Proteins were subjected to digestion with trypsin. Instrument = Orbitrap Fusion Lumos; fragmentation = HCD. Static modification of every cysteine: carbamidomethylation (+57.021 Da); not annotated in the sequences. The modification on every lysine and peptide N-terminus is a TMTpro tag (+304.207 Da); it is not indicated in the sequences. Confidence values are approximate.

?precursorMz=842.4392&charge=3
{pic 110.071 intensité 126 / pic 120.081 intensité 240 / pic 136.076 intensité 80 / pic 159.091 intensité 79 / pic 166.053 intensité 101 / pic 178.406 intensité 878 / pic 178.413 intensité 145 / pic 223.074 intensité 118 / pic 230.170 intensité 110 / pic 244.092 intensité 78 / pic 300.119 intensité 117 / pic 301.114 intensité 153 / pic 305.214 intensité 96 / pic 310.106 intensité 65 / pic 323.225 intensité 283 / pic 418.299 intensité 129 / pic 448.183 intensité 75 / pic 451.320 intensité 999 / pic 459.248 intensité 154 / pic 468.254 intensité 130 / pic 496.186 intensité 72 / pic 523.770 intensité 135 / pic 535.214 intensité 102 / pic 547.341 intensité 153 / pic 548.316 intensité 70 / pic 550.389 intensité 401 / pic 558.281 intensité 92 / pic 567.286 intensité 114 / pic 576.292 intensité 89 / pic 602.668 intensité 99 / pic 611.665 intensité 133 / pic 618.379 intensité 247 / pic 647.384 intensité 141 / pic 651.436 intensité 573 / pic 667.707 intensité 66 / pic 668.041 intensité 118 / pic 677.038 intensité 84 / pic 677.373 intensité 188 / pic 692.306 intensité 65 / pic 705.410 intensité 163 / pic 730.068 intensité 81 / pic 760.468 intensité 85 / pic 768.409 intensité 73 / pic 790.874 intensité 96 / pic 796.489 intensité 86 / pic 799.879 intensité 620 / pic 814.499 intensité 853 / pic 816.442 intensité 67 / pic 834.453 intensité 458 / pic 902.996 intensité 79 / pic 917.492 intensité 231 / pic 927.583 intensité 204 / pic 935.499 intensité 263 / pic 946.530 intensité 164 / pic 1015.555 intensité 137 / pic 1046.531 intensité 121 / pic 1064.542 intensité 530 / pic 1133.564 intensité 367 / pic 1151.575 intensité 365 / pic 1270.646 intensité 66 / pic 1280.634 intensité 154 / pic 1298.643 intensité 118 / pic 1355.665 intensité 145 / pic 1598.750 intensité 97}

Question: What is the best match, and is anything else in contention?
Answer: LEASETESFGNEIYTVK, 90%

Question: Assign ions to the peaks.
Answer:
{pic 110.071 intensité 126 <none> / pic 120.081 intensité 240 <immonium F> / pic 136.076 intensité 80 <immonium Y> / pic 159.091 intensité 79 <none> / pic 166.053 intensité 101 <none> / pic 178.406 intensité 878 <none> / pic 178.413 intensité 145 <none> / pic 223.074 intensité 118 <none> / pic 230.170 intensité 110 <none> / pic 244.092 intensité 78 <int(NE)> / pic 300.119 intensité 117 <none> / pic 301.114 intensité 153 <int(GNE)> / pic 305.214 intensité 96 <whole tag> / pic 310.106 intensité 65 <none> / pic 323.225 intensité 283 <none> / pic 418.299 intensité 129 <b1> / pic 448.183 intensité 75 <int(FGNE)> / pic 451.320 intensité 999 <y1> / pic 459.248 intensité 154 <none> / pic 468.254 intensité 130 <none> / pic 496.186 intensité 72 <none> / pic 523.770 intensité 135 <none> / pic 535.214 intensité 102 <none> / pic 547.341 intensité 153 <b2> / pic 548.316 intensité 70 <none> / pic 550.389 intensité 401 <y2> / pic 558.281 intensité 92 <none> / pic 567.286 intensité 114 <none> / pic 576.292 intensité 89 <none> / pic 602.668 intensité 99 <none> / pic 611.665 intensité 133 <none> / pic 618.379 intensité 247 <b3> / pic 647.384 intensité 141 <none> / pic 651.436 intensité 573 <y3> / pic 667.707 intensité 66 <none> / pic 668.041 intensité 118 <none> / pic 677.038 intensité 84 <none> / pic 677.373 intensité 188 <none> / pic 692.306 intensité 65 <none> / pic 705.410 intensité 163 <b4> / pic 730.068 intensité 81 <none> / pic 760.468 intensité 85 <none> / pic 768.409 intensité 73 <none> / pic 790.874 intensité 96 <none> / pic 796.489 intensité 86 <y4-H2O> / pic 799.879 intensité 620 <none> / pic 814.499 intensité 853 <y4> / pic 816.442 intensité 67 <b5-H2O> / pic 834.453 intensité 458 <b5> / pic 902.996 intensité 79 <none> / pic 917.492 intensité 231 <b6-H2O> / pic 927.583 intensité 204 <y5> / pic 935.499 intensité 263 <b6> / pic 946.530 intensité 164 <none> / pic 1015.555 intensité 137 <none> / pic 1046.531 intensité 121 <b7-H2O> / pic 1064.542 intensité 530 <b7> / pic 1133.564 intensité 367 <b8-H2O> / pic 1151.575 intensité 365 <b8> / pic 1270.646 intensité 66 <a9> / pic 1280.634 intensité 154 <b9-H2O> / pic 1298.643 intensité 118 <b9> / pic 1355.665 intensité 145 <b10> / pic 1598.750 intensité 97 <b12>}

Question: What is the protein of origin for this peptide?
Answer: mRNA cap guanine-N(7) methyltransferase (RNMT, O43148), residues 328 to 344.

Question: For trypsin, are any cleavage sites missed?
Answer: No missed sites.

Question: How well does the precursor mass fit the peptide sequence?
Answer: Calc. m/z 842.4471, error -9.3 ppm.